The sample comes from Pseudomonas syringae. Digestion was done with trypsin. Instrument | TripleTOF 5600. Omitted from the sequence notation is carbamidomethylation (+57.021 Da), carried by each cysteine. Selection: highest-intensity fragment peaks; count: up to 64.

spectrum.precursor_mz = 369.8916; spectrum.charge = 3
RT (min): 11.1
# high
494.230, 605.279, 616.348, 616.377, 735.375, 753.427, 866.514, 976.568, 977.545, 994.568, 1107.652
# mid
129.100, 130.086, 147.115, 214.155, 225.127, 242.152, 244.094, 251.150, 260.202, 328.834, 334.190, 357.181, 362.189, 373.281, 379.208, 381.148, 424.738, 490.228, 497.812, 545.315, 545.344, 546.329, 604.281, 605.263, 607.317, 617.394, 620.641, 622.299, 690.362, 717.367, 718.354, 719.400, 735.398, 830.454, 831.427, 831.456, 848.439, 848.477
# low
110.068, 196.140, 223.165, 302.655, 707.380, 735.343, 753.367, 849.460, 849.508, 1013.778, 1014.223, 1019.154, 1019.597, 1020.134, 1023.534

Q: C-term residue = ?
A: That is lysine (K).

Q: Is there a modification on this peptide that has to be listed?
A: Negative.

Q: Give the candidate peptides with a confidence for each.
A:
1. IQLHAGDILK, 99%

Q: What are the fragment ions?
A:
y1 147.115
y2 260.202
y3 373.281
y5 545.344
y6 616.377
y7 753.427
y8 866.514
y9 994.568
b2 242.152
b7 735.375
b8 848.477
b8++ 424.738
y1-NH3 130.086
y9-H2O 976.568
y9-NH3 977.545
b2-NH3 225.127
b5-H2O 545.315
b7-H2O 717.367
b7-NH3 718.354
b8-H2O 830.454
b8-NH3 831.427
a2 214.155
int AGD 244.094
int LH 251.150
int AGDI 357.181
int QLH 379.208

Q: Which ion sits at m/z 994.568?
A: The identity of the m/z 994.568 peak is y9: the last 9 residues (QLHAGDILK), charge 1+.

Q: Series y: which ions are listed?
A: y1, y2, y3, y5, y6, y7, y8 and y9.